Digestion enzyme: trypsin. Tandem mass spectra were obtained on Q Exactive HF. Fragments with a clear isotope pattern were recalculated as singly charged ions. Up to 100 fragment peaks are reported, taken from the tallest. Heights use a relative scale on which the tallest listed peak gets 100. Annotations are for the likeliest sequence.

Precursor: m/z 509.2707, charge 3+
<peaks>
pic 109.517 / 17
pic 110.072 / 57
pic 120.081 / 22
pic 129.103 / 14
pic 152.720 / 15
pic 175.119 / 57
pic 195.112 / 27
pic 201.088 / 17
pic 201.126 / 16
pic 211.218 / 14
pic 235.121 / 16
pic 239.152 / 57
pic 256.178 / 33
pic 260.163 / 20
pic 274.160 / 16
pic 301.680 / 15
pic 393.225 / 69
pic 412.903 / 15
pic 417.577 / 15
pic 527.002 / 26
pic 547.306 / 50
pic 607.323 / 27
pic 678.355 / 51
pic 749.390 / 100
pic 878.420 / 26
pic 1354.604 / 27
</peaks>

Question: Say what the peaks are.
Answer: y(1) 175.119; y(3) 393.225; y(5) 607.323; y(6) 678.355; y(7) 749.390; y(8) 878.420; b(2) 256.178; b(5) 547.306; b(5)^2 274.160; b(2)-NH3 239.152; b(2)-NH3^2 120.081; internal EA 201.088; imm. H 110.072

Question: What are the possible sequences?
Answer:
1. VRPGHTEAAVDFAR 0.90